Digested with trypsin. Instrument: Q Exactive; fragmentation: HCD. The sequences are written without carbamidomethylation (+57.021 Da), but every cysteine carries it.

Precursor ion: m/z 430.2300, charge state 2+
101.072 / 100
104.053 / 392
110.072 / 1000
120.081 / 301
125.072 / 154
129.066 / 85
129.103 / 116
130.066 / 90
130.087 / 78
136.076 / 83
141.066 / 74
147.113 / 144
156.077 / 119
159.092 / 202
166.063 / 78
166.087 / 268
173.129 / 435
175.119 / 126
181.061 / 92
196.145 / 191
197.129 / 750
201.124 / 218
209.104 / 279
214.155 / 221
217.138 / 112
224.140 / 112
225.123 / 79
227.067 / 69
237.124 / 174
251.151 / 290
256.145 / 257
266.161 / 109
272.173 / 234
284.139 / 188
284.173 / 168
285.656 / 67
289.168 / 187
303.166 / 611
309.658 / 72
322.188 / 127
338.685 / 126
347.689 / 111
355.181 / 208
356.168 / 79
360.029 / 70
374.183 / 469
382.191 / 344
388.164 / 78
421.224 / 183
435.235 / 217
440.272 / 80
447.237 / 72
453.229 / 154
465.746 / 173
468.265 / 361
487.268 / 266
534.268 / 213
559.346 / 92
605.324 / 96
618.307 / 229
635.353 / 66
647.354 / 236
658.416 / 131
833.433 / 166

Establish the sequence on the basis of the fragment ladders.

Neutral precursor mass: 858.445 Da, from m/z 430.2300 at charge 2+.

y series read C-terminus first; origin at water plus a proton (19.018):
y1 166.087: +147.069 = F
y2 237.124: +71.037 = A
y3 374.183: +137.059 = H
y4 487.268: +113.085 = L/I
y5 618.307: +131.039 = M
Last y ion to whole peptide (MH+): 241.15 = possibly L/I + Q (order not shown)

So far the sequence reads <241.15>MLHAF, with masses in place of the unread parts. Read L as L or I.

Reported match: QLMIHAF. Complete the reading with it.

241.15 = QL (calculated 241.143)
Whole peptide: calculated 858.442 Da, measured 858.445.

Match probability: 0.99
Fragment matches:
ion	m/z
a1+	101.072
Imm-M	104.053
Imm-H	110.072
Imm-F	120.081
y1+	166.087
int(HA)	209.104
a2+	214.155
b2-H2O+	224.140
b2-NH3+	225.123
y2+	237.124
int(IH)	251.151
b5-H2O++	303.166
y5++	309.658
int(IHA)	322.188
b6-H2O++	338.685
b6++	347.689
b3-H2O+	355.181
b3-NH3+	356.168
y3+	374.183
int(MIH)	382.191
parent-H2O++	421.224
int(MIHA)	453.229
b4-H2O+	468.265
y4+	487.268
b5-H2O+	605.324
y5+	618.307